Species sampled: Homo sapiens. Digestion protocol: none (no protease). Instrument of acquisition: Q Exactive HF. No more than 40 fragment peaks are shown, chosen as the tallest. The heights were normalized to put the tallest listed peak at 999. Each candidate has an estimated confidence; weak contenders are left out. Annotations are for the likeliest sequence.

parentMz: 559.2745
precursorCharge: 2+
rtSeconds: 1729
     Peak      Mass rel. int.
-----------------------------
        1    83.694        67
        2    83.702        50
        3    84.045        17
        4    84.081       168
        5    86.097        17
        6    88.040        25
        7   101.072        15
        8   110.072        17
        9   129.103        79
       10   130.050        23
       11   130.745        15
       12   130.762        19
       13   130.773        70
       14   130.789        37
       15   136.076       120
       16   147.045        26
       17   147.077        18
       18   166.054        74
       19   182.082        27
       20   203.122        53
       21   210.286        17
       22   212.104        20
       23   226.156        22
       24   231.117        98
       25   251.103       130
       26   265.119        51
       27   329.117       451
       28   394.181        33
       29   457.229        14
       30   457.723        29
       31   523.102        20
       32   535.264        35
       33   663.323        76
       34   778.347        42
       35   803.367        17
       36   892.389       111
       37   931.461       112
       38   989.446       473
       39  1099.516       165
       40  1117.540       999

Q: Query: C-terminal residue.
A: W, that is, tryptophan.

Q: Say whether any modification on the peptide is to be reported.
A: Negative.

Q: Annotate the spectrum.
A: y4 at 535.264, y5 at 663.323, y6 at 778.347, y7 at 892.389, y8 at 989.446, b2 at 226.156, b8^2 at 457.229, prec at 1117.540, imm. Q-NH3 at 84.045, imm. K-NH3 at 84.081, imm. D at 88.040, imm. Q at 101.072

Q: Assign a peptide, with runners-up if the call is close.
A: KPNDQSSRW
Match confidence: very strong
Other possibilities: none

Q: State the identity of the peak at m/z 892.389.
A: Peak at m/z 892.389, assigned y7: the last 7 residues (NDQSSRW), charge 1+.

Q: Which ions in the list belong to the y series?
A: y4, y5, y6, y7 and y8.

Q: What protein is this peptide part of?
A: Muskelin (MKLN1, Q9UL63), residues 39 to 47.

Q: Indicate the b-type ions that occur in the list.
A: b2 and b8.